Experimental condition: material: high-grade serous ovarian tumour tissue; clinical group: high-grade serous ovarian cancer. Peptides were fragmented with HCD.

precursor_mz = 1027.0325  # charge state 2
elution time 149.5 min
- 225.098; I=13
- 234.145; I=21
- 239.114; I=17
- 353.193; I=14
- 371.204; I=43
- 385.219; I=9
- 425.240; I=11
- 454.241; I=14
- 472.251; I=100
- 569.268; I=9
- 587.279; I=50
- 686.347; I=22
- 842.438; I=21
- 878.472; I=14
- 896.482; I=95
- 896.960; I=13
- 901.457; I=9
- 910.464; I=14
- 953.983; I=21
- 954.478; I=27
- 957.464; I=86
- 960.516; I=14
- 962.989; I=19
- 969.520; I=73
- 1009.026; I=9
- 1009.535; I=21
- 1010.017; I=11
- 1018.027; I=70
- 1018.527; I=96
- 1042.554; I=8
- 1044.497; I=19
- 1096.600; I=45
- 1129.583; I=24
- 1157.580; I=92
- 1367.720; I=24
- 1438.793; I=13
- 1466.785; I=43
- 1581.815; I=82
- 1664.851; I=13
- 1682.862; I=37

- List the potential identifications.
  N[+0.9840]LRETNLDSLPLVDTHSK - 99%

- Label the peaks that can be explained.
  internal HS at 225.098, y2 at 234.145, internal TH at 239.114, y3-H2O at 353.193, y3 at 371.204, b3 at 385.219, internal PLVD at 425.240, y4-H2O at 454.241, y4 at 472.251, y5-H2O at 569.268, y5 at 587.279, y6 at 686.347, b7 at 842.438, y8-H2O at 878.472, y8 at 896.482, b16-H2O(2+) at 901.457, b16(2+) at 910.464, b17(2+) at 953.983, b17(2+)+i at 954.478, b8 at 957.464, y17-H2O(2+) at 960.516, y17(2+) at 969.520, precursor-H2O(2+) at 1018.027, precursor-NH3(2+) at 1018.527, b9 at 1044.497, y10 at 1096.600, a10 at 1129.583, b10 at 1157.580, b12 at 1367.720, a13 at 1438.793, b13 at 1466.785, b14 at 1581.815, b15-H2O at 1664.851, b15 at 1682.862

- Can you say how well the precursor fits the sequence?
  Calculated m/z 1027.0317 implies an error of +0.8 ppm.